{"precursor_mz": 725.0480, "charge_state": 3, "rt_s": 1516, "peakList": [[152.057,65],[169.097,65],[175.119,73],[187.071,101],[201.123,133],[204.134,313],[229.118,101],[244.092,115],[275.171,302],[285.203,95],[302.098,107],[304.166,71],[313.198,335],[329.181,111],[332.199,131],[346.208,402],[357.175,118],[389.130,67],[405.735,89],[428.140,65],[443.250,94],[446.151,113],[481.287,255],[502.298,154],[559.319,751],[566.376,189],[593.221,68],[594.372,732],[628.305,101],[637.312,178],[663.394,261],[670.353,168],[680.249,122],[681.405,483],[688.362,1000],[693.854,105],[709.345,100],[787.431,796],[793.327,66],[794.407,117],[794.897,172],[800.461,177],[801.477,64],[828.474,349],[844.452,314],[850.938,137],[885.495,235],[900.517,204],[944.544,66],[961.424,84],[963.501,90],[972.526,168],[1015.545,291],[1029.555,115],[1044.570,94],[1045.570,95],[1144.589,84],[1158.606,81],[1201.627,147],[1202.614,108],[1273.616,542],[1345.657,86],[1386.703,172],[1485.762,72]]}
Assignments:
204.134 → y_2+
275.171 → y_3+
346.208 → y_4+
502.298 → y_6+
559.319 → y_7+
688.362 → y_8+
787.431 → y_9+
900.517 → y_10+
1015.545 → y_11+
1144.589 → y_12+
1345.657 → y_15+
313.198 → b_3+
481.287 → b_5+
594.372 → b_6+
681.405 → b_7+
828.474 → b_8+
885.495 → b_9+
443.250 → b_9++
972.526 → b_10+
1029.555 → b_11+
1273.616 → b_13+
637.312 → b_13++
1386.703 → b_14+
693.854 → b_14++
1485.762 → b_15+
329.181 → y_4-NH3+
670.353 → y_8-H2O+
663.394 → b_7-H2O+
332.199 → b_7-H2O++
405.735 → b_8-H2O++
628.305 → b_13-H2O++
285.203 → a_3+
566.376 → a_6+
169.097 → internal-PA
187.071 → internal-GE
201.123 → internal-IS
229.118 → internal-DL
244.092 → internal-EGG
302.098 → internal-GED
389.130 → internal-SGED
Candidate sequences:
1. RGVPAISFGSGEDLVEGGVAAGK: 99%
Modifications: none
Formula: C94H153N27O32
Precursor error: +2.1 ppm
Share of listed intensity explained: 79%
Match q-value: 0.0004
Protein's organism: Caulobacter vibrioides
Order not shown by the fragments: R1-V3, P4-A5, G18-V19, G22-K23

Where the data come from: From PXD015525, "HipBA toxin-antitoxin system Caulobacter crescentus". Sample source (organism): Caulobacter vibrioides NA1000. Cells lysed by pressure disruption, TCA/acetone protein precipitation, Lys-C/trypsin digestion, SCX fractionation, Fe-IMAC phosphopeptide enrichment; nano-LC C18 reversed phase, Q Exactive data-dependent MS/MS, positive mode. Sample conditions: strain: NA1000; material: cells; genotype: wild type; time: exponential phase; medium: PYE; extract: SCX fraction, IMAC phosphopeptide enrichment. Digested with trypsin. The spectra come from Q Exactive, and fragmentation was by HCD.